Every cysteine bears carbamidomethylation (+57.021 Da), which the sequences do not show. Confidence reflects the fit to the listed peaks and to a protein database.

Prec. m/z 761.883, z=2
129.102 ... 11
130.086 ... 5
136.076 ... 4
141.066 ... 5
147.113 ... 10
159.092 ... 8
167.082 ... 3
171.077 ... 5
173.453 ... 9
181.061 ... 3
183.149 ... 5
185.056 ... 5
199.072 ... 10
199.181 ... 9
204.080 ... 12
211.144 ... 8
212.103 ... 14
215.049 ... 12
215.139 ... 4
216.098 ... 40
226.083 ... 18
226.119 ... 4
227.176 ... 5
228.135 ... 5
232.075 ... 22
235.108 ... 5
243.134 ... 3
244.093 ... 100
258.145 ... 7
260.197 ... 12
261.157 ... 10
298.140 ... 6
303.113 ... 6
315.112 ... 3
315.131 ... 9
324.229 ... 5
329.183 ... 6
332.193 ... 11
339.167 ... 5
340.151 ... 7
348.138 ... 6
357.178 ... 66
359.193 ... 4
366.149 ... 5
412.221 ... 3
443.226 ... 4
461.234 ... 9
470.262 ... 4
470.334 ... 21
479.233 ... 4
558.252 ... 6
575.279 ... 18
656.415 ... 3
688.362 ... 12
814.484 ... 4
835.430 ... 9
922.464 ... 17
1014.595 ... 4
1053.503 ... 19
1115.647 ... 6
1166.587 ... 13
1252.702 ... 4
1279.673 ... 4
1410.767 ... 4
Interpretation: NEIIMSFINEANK, confident
PTMs: none | Formula: C66H107N17O22S | Monoisotopic mass: 1521.7497 Da | Backbone bonds with an ion: 11 of 12 | Stretches of unproven order: N1-E2
Peak labels:
147.113  y1
261.157  y2
332.193  y3
461.234  y4
575.279  y5
688.362  y6
835.430  y7
922.464  y8
1053.503  y9
1166.587  y10
1279.673  y11
244.093  b2
357.178  b3
470.262  b4
129.102  y1-18
130.086  y1-17
443.226  y4-18
558.252  y5-17
226.083  b2-18
339.167  b3-18
340.151  b3-17
216.098  a2
329.183  a3
199.181  int. II-28
215.139  int. EI-28
227.176  int. II
228.135  int. IN
235.108  int. SF
243.134  int. EI
315.131  int. NEA
348.138  int. MSF-18
366.149  int. MSF
479.233  int. IMSF
Probably mixed in: ACATTGVIVSAHTSLGTWPILK/3 at m/z 761.74, with b2 232.075, y2 260.197, b3 303.113, y4 470.334, y5 656.415, y7 814.484, y9 1014.595, y10 1115.647, y11 1252.702, y13 1410.767

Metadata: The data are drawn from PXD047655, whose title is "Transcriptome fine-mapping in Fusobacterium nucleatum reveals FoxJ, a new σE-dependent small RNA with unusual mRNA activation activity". Material from Fusobacterium nucleatum subsp. nucleatum ATCC 23726 was analysed. Sample details: strain: ATCC 23726; material: cells; genome: NZ_CP028109.1. Digestion was done with trypsin. Which instrument and fragmentation? Orbitrap Fusion and HCD.